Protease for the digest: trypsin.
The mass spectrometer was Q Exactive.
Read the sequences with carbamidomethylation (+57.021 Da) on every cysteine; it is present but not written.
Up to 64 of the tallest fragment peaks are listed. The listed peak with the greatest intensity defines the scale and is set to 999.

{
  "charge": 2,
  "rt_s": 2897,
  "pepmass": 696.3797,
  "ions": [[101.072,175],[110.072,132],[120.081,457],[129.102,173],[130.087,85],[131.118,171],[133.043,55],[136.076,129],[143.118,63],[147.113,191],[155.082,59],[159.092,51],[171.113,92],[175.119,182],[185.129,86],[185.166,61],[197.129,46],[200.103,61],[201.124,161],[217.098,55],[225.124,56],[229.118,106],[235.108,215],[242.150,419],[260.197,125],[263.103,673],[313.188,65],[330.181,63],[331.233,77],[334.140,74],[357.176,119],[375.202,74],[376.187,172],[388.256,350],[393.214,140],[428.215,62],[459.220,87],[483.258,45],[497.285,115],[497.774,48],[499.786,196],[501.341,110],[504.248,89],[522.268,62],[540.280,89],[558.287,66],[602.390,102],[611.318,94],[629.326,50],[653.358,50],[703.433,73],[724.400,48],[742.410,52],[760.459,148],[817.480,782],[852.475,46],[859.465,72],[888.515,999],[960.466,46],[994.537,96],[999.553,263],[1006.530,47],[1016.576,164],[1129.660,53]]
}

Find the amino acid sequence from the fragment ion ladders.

Taking the precursor at m/z 696.3797 with its charge of 2+, we get a neutral mass of 1390.745 Da.

y ions read from the C-terminal end; the starting point is water plus a proton (19.018):
y1 147.113: +128.095 = K
y2 260.197: +113.084 = L/I
y3 331.233: +71.036 = A
y4 388.256: +57.023 = G
y5 501.341: +113.085 = L/I
y6 602.390: +101.049 = T
y7 703.433: +101.043 = T
y8 760.459: +57.026 = G
y9 817.480: +57.021 = G
y10 888.515: +71.035 = A
y11 1016.576: +128.061 = Q
y12 1129.660: +113.084 = L/I
From the last y ion to the whole peptide (MH+): 262.09 = a gap (could be D + F, or M + M, in either order)

b series read N-terminus first; origin at a proton (1.007):
b2 263.103: +262.096 = a gap (could be D + F, or M + M, in either order)
b3 376.187: +113.084 = L/I
b4 504.248: +128.061 = Q

Sequence with mass gaps: (262.096 Da)LQAGGTTLGALK. L stands for leucine or isoleucine, which have the same mass.

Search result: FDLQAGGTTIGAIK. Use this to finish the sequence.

FD weighs 262.095, for the gap of 262.096.
Calculated mass 1390.746 Da; observed 1390.745 Da.

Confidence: near certain
Peak identities: 101.07 [Imm-Q], 120.08 [Imm-F], 129.10 [y1-H2O], 130.09 [y1-NH3], 143.12 [int(IG-CO)], 147.11 [y1], 171.11 [int(IG)], 185.13 [int(AI)], 200.10 [int(QA)], 201.12 [int(DL-CO)], 229.12 [int(DL)], 235.11 [a2], 242.15 [int(LQ)], 260.20 [y2], 263.10 [b2], 313.19 [int(LQA)], 331.23 [y3], 357.18 [int(DLQ)], 376.19 [b3], 388.26 [y4], 428.22 [int(DLQA)], 499.79 [y11-H2O²⁺], 501.34 [y5], 504.25 [b4], 602.39 [y6], 703.43 [y7], 760.46 [y8], 817.48 [y9], 888.52 [y10], 999.55 [y11-NH3], 1016.58 [y11], 1129.66 [y12]